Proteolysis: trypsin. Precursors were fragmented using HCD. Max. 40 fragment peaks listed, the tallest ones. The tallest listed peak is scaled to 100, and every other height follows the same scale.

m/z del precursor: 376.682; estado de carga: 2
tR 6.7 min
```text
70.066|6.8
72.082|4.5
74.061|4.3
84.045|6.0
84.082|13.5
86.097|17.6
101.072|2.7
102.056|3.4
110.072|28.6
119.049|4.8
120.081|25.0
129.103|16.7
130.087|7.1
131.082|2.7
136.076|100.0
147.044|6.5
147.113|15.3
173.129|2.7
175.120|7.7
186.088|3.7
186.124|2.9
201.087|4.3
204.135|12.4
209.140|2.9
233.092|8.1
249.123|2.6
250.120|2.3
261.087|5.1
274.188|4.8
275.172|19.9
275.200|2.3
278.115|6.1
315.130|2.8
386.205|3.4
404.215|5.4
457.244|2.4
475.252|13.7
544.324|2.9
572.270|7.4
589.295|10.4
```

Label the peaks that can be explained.
immonium E-H2O at 84.045 | immonium K-NH3 at 84.082 | immonium E at 102.056 | y1-H2O at 129.103 | y1-NH3 at 130.087 | immonium Y at 136.076 | y1 at 147.113 | internal NA at 186.088 | y2-H2O at 186.124 | internal AE at 201.087 | y2 at 204.135 | a2 at 250.120 | b2-NH3 at 261.087 | y3 at 275.172 | b2 at 278.115 | internal NAE at 315.130 | y4-H2O at 386.205 | y4 at 404.215 | y5-H2O at 457.244 | y5 at 475.252 | y6-NH3 at 572.270 | y6 at 589.295

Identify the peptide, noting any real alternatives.
YNAEAGK, probability 99%